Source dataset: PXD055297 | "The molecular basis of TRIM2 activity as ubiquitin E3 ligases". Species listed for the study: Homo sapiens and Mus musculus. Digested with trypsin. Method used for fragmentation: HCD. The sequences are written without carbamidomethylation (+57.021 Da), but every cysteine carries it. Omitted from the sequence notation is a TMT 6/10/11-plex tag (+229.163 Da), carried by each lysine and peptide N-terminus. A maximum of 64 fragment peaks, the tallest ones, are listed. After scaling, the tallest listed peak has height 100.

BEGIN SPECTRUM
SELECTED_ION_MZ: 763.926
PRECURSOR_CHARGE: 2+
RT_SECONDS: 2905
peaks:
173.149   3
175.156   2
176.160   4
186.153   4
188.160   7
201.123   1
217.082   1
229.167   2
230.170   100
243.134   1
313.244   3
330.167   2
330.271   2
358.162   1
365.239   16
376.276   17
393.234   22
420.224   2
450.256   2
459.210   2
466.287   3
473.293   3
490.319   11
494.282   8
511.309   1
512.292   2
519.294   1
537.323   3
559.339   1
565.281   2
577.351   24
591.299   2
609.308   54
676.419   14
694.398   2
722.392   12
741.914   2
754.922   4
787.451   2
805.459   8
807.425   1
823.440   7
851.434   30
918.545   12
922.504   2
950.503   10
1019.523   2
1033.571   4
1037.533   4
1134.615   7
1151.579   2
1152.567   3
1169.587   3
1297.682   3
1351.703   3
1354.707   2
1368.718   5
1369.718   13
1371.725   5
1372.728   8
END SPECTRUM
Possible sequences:
- YTDLEVSNK (0.99)
Modified residues: only the fixed ones; Molecular formula: C62[13C]8H113N13[15N]2O22; Calculated monoisotopic mass: 1525.8394 Da; Explained intensity: 82%; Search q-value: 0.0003; Protein's organism: Mus musculus; Neutral mass: 1525.837 Da; Stretches of unproven order: none
Peak identities: 230.17 -> cleaved tag, 609.31 -> b3, 851.43 -> b5, 577.35 -> y3, 393.23 -> b1, 376.28 -> y1, 365.24 -> a1, 676.42 -> y4, 918.55 -> y6, 722.39 -> b4, 490.32 -> y2, 950.50 -> b6, 494.28 -> b2, 805.46 -> y5, 1134.62 -> y8, 823.44 -> a5, 1037.53 -> b7, 754.92 -> parent-H2O 2+, 1033.57 -> y7, 466.29 -> a2, 473.29 -> y2-NH3, 922.50 -> a6, 459.21 -> internal TDLE, 1151.58 -> b8, 694.40 -> a4, 591.30 -> b3-H2O, 330.17 -> internal TDL, 787.45 -> y5-H2O, 1019.52 -> b7-H2O, 559.34 -> y3-H2O, 243.13 -> internal LE, 358.16 -> internal DLE, 217.08 -> internal TD